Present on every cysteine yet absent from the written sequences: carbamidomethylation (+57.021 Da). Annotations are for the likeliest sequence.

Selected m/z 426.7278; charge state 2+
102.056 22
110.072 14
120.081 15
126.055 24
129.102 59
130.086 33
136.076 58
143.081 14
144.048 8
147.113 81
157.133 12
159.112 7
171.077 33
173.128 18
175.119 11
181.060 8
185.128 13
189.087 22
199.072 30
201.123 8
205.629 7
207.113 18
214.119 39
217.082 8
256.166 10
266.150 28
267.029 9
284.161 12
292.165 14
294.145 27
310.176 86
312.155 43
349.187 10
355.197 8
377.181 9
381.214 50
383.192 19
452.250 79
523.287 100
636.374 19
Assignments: y1 +K at 147.113, y2 +Y at 310.176, y3 +A at 381.214, y4 +A at 452.250, y5 +A at 523.287, y6 +L at 636.374, b2 +ES at 217.082, y1-H2O at 129.102, y1-NH3 at 130.086, y2-H2O at 292.165, b2-H2O at 199.072, b3-H2O at 312.155, b4-H2O at 383.192, a1 at 102.056, a2 at 189.087, AA internal at 143.081, LA-CO internal at 157.133, SL-CO internal at 173.128, LA internal at 185.128, SL internal at 201.123, AAA internal at 214.119, LAA internal at 256.166, AAAY internal at 377.181, immonium Y at 136.076
Putative IDs:
#1 ESLAAAYK	0.99
Theoretical neutral mass: 851.4389 Da; Error: +2.5 ppm; Bonds covered: 6 of 7; From protein: Central apparatus associated protein C1a-32 (CHLRE_09g389282v5, Q45QX5); Location: 249-256; Neutral mass: 851.441 Da; Order not fixed by the main ion series: E1-S2

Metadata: Taxonomy: Chlamydomonas reinhardtii. Cleaved with trypsin. Fragmentation: HCD; instrument: Q Exactive HF.